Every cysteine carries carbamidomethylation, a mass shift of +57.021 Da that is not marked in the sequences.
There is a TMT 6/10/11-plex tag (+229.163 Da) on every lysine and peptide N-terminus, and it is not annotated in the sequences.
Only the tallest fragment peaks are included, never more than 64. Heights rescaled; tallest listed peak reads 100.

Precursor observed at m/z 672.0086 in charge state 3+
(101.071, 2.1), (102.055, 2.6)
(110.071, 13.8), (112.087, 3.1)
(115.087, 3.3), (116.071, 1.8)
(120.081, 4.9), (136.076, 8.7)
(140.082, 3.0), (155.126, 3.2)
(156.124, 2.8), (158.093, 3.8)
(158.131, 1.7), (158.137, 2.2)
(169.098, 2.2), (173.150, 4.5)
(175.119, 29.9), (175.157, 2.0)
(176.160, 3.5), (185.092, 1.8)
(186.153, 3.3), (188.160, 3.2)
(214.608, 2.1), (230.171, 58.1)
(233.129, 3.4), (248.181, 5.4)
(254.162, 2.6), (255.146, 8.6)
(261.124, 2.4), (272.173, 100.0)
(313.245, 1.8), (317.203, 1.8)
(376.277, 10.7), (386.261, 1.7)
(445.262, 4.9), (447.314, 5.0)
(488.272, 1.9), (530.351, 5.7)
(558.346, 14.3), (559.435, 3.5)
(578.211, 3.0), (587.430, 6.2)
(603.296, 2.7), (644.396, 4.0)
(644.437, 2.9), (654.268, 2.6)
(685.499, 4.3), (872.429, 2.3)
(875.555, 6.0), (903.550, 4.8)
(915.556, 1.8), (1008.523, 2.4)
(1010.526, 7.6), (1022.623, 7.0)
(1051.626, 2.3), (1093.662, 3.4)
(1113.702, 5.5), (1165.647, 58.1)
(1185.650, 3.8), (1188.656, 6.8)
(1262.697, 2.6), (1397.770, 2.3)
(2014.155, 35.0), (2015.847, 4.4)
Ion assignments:
112.087 → Imm-R-NH3
120.081 → Imm-F
136.076 → Imm-Y
158.093 → y1-NH3
175.119 → y1
230.171 → cleaved tag
233.129 → int. PY-CO
254.162 → y2-H2O
255.146 → y2-NH3
261.124 → int. PY
272.173 → y2
559.435 → a1
578.211 → int. PYSDD
587.430 → b1
875.555 → a4
903.550 → b4
1165.647 → b6
1262.697 → b7
ID: KVGCFDPYSDDPR
ID confidence: very strong, 99%
PTMs: only the fixed ones
Chemical formula: C83[13C]8H138N20[15N]2O27S
Monoisotopic mass: 2013.0032 Da
Error: +0.4 ppm
Matched intensity: 59%
Bonds covered: 6 of 12
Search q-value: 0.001
Neutral mass: 2013.004 Da

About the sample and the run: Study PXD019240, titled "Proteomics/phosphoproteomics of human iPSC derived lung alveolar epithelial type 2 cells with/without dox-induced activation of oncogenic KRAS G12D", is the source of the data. Taxonomy: Homo sapiens. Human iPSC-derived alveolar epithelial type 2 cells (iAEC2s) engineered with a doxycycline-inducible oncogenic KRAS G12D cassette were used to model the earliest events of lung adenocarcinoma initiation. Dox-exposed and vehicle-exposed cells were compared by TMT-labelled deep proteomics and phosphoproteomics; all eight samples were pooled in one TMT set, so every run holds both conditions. Conditions of this sample: strain: iPSC line with NKX2-1 GFP and SFTPC tdTomato reporters; material: iPSC-derived alveolar epithelial type 2 cells; genotype: doxycycline-inducible KRAS G12D in AAVS1; extract: whole proteome; tmt mix: doxycycline vs vehicle. The proteins underwent trypsin digestion. The mass spectrometer was Q Exactive HF-X. Processing: isotope clusters collapsed and converted to charge 1; other peaks left as measured.